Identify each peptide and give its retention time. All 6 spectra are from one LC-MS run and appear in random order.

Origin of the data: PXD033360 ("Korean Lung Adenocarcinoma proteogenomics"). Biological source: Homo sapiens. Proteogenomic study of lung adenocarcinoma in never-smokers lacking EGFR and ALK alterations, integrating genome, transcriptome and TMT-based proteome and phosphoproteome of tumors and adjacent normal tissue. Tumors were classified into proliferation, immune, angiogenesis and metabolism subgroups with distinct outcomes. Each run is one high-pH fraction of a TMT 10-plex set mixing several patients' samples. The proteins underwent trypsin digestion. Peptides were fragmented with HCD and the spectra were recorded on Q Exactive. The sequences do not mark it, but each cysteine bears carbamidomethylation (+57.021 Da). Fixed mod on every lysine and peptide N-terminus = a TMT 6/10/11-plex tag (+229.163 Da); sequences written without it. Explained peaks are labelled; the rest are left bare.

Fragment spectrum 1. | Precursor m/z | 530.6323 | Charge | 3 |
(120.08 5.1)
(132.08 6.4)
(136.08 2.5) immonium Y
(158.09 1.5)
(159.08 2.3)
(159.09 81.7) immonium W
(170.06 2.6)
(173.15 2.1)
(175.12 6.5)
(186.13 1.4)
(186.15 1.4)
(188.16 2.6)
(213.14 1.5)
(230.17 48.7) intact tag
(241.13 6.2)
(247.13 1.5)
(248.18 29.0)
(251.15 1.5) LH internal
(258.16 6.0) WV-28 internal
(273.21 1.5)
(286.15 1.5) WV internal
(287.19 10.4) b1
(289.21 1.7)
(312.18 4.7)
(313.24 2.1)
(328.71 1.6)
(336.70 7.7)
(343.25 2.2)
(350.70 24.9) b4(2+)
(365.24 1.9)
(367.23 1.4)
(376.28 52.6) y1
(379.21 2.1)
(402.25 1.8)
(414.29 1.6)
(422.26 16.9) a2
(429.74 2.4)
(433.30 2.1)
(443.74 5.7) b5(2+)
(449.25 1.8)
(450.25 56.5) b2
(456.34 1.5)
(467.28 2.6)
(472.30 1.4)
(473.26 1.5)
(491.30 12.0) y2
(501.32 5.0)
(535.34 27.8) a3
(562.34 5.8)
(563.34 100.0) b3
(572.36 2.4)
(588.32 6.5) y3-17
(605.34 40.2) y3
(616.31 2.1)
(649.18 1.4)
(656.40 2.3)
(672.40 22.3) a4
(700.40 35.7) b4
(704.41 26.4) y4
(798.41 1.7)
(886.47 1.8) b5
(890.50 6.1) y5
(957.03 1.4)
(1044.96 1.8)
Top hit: GYLHWVNDK
Reliability: firm
RT: 134.4 min

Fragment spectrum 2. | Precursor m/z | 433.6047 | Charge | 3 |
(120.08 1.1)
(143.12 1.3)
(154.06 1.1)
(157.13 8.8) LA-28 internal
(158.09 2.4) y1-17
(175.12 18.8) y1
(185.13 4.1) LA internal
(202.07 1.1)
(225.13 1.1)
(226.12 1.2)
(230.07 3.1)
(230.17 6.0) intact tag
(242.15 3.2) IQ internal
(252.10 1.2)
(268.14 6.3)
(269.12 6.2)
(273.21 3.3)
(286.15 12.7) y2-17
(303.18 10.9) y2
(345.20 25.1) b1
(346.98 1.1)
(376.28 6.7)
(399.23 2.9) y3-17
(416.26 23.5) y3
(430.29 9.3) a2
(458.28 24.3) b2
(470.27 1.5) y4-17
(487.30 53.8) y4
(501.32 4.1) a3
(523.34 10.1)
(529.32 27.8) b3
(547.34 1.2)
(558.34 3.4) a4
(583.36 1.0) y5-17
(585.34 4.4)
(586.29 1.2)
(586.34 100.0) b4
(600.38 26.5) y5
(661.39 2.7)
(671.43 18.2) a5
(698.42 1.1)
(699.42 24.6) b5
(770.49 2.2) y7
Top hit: DLAGIIAIQR
Reliability: firm
RT: 156.4 min

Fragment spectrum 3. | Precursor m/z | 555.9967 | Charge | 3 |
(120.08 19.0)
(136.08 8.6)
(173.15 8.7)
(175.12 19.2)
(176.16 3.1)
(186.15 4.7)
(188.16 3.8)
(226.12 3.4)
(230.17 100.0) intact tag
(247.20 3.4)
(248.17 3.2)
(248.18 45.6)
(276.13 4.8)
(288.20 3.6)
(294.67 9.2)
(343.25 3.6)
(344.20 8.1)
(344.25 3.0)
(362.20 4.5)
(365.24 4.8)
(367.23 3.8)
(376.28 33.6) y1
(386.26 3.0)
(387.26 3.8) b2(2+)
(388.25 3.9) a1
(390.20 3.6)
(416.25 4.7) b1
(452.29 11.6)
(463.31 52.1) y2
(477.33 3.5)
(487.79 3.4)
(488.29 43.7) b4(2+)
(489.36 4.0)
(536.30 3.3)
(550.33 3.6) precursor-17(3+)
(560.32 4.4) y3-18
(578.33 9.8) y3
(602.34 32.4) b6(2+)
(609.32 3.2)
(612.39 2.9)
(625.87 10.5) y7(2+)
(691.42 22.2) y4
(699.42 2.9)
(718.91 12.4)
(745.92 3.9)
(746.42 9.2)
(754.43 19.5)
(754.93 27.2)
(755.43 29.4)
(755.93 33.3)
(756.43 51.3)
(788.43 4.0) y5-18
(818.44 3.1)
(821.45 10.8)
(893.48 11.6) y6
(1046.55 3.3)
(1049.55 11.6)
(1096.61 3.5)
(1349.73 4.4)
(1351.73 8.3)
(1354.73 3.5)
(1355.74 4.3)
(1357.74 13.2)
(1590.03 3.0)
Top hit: WKSDLDSK
Reliability: firm
RT: 123.9 min

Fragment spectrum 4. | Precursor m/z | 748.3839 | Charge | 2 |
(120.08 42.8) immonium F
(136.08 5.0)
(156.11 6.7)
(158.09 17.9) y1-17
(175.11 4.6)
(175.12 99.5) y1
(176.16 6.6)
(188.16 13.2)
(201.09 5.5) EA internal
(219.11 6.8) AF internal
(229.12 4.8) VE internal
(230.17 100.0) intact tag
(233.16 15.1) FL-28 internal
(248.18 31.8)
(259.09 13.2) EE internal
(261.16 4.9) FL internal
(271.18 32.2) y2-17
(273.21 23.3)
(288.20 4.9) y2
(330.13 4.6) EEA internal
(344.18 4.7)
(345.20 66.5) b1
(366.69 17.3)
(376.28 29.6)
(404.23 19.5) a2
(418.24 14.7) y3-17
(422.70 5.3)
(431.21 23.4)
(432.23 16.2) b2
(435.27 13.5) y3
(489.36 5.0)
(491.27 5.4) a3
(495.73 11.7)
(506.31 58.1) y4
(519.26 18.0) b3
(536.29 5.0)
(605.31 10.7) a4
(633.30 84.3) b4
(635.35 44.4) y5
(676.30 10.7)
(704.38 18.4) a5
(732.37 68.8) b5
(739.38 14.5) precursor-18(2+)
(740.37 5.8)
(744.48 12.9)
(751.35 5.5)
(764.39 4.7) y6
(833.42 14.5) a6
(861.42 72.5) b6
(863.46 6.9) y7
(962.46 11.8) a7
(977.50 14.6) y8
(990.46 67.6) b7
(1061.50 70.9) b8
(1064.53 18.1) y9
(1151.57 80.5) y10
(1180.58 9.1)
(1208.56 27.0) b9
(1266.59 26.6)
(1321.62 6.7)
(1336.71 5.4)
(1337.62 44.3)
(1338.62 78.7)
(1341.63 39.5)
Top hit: DSSNVEEAFLR
Reliability: firm
RT: 141.9 min

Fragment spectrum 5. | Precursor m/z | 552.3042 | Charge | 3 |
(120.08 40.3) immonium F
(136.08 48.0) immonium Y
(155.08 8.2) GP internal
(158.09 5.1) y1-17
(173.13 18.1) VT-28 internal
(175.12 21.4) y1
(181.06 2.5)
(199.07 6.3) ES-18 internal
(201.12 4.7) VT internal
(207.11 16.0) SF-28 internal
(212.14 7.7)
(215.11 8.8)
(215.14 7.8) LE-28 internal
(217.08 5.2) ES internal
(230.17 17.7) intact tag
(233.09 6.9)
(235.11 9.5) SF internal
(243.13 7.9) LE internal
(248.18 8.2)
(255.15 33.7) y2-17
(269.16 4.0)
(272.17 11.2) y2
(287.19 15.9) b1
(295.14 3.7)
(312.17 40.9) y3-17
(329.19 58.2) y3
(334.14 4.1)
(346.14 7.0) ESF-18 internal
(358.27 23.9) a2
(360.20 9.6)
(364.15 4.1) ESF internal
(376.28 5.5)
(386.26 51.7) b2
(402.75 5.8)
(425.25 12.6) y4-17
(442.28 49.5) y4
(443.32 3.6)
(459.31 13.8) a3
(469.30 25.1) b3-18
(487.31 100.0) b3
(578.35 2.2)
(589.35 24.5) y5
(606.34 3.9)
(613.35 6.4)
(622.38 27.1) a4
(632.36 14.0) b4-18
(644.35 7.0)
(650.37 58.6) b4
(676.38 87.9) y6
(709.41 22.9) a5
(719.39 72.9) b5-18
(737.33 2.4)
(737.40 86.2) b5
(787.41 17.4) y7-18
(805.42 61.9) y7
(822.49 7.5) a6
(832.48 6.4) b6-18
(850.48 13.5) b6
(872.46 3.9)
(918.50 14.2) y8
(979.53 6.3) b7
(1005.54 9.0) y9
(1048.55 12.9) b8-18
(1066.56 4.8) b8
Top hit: GVTYSLESFLGPR
Reliability: firm
RT: 167.6 min

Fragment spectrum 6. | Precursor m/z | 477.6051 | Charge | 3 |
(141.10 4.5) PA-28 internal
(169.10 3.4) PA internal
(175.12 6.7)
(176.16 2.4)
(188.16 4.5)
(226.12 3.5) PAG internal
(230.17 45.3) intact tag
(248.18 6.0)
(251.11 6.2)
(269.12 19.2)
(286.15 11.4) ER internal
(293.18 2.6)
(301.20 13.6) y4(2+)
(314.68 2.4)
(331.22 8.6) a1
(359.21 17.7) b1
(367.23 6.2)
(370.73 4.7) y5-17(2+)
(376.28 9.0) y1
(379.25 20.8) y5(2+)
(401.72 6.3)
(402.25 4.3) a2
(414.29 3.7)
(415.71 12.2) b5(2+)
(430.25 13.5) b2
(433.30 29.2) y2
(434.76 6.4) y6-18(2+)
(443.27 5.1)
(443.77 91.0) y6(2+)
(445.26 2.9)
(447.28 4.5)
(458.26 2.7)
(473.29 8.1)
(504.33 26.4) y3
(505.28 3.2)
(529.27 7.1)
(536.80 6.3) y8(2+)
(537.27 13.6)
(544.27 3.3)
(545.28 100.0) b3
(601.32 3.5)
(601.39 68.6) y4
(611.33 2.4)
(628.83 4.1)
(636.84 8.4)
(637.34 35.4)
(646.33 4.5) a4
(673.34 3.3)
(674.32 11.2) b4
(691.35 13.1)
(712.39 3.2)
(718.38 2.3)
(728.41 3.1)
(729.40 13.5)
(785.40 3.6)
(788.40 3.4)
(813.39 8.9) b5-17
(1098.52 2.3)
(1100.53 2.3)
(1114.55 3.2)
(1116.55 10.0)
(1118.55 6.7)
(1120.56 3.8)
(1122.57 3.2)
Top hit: EADERPAGK
Reliability: firm
RT: 78.7 min